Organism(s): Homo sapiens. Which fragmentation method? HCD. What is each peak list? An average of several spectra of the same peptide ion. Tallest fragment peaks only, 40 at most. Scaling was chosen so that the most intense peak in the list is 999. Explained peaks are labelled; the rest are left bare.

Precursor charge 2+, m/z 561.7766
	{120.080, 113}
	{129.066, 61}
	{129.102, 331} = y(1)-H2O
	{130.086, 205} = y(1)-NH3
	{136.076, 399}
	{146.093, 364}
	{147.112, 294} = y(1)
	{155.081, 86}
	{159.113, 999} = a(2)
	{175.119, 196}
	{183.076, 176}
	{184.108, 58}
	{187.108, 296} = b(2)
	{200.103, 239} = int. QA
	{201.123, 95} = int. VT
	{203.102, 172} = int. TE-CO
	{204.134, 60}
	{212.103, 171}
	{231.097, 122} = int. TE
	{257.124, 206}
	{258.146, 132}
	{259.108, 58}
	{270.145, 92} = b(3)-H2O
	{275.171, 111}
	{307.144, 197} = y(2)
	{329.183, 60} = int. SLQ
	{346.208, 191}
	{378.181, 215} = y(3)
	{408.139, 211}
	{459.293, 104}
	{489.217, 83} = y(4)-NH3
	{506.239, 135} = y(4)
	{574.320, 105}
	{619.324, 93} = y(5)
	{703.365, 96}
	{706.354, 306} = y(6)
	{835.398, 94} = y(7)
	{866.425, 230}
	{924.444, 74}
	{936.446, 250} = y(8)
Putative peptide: SVTESLQAC[Carbamidomethyl]K
Probability correct: 90%
Other possibilities: SVTESIQAC[Carbamidomethyl]K (10%)
These differ only by I and L, which have the same mass.
Mods: carbamidomethylation on C9 | Chemical formula: C45H79N13O18S | Stretches of unproven order: S1-V2